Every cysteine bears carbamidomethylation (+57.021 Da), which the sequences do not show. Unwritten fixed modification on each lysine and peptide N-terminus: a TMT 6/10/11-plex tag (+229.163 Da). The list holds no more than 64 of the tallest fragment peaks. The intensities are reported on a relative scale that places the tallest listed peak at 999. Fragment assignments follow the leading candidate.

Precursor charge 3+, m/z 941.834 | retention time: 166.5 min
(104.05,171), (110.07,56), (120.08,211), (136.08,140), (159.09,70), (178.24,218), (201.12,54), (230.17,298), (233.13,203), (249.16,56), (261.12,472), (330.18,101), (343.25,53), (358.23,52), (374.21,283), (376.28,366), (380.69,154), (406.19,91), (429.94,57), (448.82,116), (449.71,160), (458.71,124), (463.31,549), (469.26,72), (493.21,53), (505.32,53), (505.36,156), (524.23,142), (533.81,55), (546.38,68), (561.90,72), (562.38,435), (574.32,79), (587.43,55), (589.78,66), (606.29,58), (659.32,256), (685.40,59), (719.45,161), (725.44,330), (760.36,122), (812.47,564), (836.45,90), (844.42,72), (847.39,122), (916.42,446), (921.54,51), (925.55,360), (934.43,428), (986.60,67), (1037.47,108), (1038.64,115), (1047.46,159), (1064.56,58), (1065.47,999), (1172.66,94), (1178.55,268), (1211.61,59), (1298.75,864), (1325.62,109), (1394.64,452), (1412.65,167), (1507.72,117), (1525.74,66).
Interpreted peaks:
| m/z | ion |
|---|---|
| 104.05 | imm M |
| 120.08 | imm F |
| 136.08 | imm Y |
| 201.12 | int(SI) |
| 230.17 | tag ion |
| 233.13 | int(PY-CO) |
| 261.12 | int(PY) |
| 358.23 | b1 |
| 374.21 | int(IPY) |
| 376.28 | y1 |
| 463.31 | y2 |
| 469.26 | b2-H2O |
| 562.38 | y3 |
| 574.32 | int(PYIIS) |
| 659.32 | b4 |
| 725.44 | y4 |
| 760.36 | b5 |
| 812.47 | y5 |
| 847.39 | b6 |
| 916.42 | b7-H2O |
| 925.55 | y6 |
| 934.43 | b7 |
| 1037.47 | a8 |
| 1038.64 | y7 |
| 1047.46 | b8-H2O |
| 1065.47 | b8 |
| 1178.55 | b9 |
| 1298.75 | y9 |
| 1325.62 | b10 |
| 1394.64 | b11-H2O |
| 1412.65 | b11 |
| 1507.72 | b12-H2O |
| 1525.74 | b12 |
Candidate sequences:
1. QEGDTSSMIFSIPYIISYVSK (confidence 99%)
PTMs: only the fixed ones
Chemical formula: C123[13C]8H205N25[15N]2O39S
Monoisotopic mass: 2822.4818 Da
Protein match: Oxaloacetate tautomerase FAHD1, mitochondrial (FAHD1, A0ABI7WB50)
Species: Felis catus
Neutral mass: 2822.480 Da
Order not fixed by the main ion series: E2-D4, P13-Y14

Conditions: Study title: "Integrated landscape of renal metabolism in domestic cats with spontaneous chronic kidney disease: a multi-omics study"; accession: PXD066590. This one is from Felis catus. Sample conditions: material: kidney cortex. Digestion: trypsin. What were the spectra measured on? Orbitrap Fusion Lumos.